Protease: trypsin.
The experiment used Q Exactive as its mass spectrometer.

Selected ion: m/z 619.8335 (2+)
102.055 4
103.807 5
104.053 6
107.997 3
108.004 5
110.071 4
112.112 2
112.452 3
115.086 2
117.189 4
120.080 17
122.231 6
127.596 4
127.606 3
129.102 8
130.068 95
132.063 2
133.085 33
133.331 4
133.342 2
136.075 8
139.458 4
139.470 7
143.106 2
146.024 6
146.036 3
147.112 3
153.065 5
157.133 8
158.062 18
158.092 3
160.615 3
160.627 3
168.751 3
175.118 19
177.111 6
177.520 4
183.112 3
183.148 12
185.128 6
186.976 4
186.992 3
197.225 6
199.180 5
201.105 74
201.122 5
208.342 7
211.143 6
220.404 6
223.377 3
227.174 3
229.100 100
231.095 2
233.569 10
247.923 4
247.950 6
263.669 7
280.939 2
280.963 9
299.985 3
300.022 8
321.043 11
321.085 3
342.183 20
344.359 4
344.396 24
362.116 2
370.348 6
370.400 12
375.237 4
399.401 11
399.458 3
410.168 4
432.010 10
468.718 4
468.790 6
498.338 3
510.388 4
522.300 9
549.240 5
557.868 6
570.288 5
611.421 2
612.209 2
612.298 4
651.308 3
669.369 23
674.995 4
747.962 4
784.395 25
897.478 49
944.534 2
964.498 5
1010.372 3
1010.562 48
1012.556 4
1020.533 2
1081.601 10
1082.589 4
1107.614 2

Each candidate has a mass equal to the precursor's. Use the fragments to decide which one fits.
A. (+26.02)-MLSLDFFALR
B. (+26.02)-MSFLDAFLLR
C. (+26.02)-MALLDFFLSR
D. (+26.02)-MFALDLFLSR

Candidate C: (+26.02)-MALLDFFLSR.

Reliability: 90%
Fragment ions: 175.118 [y1] | 375.237 [y3] | 522.300 [y4] | 669.369 [y5] | 784.395 [y6] | 897.478 [y7] | 1010.562 [y8] | 1081.601 [y9] | 158.062 [b1] | 229.100 [b2] | 342.183 [b3] | 570.288 [b5] | 158.092 [y1-NH3] | 130.068 [a1] | 201.105 [a2] | 157.133 [internal AL-CO] | 183.112 [internal LS-H2O] | 185.128 [internal AL] | 199.180 [internal LL-CO] | 201.122 [internal LS] | 227.174 [internal LL] | 410.168 [internal DFF] | 104.053 [immonium M] | 120.080 [immonium F]